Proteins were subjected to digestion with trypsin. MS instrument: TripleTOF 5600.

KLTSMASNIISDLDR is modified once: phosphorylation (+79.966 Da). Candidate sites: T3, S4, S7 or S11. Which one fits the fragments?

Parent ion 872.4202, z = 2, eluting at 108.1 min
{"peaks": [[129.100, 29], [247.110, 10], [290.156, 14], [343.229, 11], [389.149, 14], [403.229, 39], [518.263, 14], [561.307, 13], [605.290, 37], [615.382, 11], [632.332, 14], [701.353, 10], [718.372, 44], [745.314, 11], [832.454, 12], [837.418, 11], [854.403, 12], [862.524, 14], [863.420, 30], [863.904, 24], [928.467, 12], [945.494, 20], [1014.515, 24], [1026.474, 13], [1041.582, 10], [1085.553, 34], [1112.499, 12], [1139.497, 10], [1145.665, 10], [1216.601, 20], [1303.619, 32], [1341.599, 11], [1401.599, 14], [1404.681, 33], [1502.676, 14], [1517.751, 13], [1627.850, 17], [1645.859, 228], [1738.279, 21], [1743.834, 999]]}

S7 is the site: KLTSMAS[+79.9663]NIISDLDR. b5 at 561.307, b6 at 632.332 and y9 at 1112.499: consistent with S7, not with S4. Ion evidence (b5 at 561.307, b6 at 632.332 and y12 at 1401.599) fits S7, not T3. Ion(s) y6 at 718.372, y8 at 945.494 and b9 at 1026.474: match for S7, no match for S11.

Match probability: 0.99
Annotation:
343.229	b3
403.229	y3
518.263	y4
561.307	b5
605.290	y5
632.332	b6
701.353	b7-H3PO4
718.372	y6
863.420	precursor-H2O²⁺
863.904	precursor-NH3²⁺
928.467	y8-NH3
945.494	y8
1014.515	y9-H3PO4
1026.474	b9
1041.582	b10-H3PO4
1085.553	y10-H3PO4
1112.499	y9
1216.601	y11-H3PO4
1303.619	y12-H3PO4
1341.599	b12
1401.599	y12
1404.681	y13-H3PO4
1502.676	y13
1517.751	y14-H3PO4
1743.834	precursor